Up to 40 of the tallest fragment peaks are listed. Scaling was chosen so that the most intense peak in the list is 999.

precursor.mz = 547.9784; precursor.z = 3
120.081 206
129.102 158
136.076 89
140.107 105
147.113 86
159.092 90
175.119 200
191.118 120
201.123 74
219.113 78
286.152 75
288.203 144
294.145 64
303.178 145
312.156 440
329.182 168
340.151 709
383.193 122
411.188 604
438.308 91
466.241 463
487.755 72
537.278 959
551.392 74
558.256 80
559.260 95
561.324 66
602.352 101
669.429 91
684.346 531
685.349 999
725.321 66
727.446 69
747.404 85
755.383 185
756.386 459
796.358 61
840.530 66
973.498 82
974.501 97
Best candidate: SGK[Propionyl]LKVPEWVDTVK (confidence 0.40); something unlisted (confidence 0.60)
Neutral mass: 1640.913 Da
Peak identities: y1 (147.113), y5 (561.324), y6 (747.404), y8 (973.498), b3 (329.182), b6 (669.429), y1-H2O (129.102), b3-NH3 (312.156), imm. W (159.092), y8 isotope (974.501)

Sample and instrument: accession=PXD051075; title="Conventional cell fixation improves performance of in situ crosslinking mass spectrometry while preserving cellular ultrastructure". Species listed for the study: Escherichia coli and Homo sapiens. The sample: strain: A549; material: cells; treatment: no fixation; dose: 1 mM labeling reagent; time: 30 min labeling; medium: Ham's F-12K with 10% FBS. Peptides were generated by digestion with trypsin. The instrument was Orbitrap Eclipse, and the fragmentation method was HCD.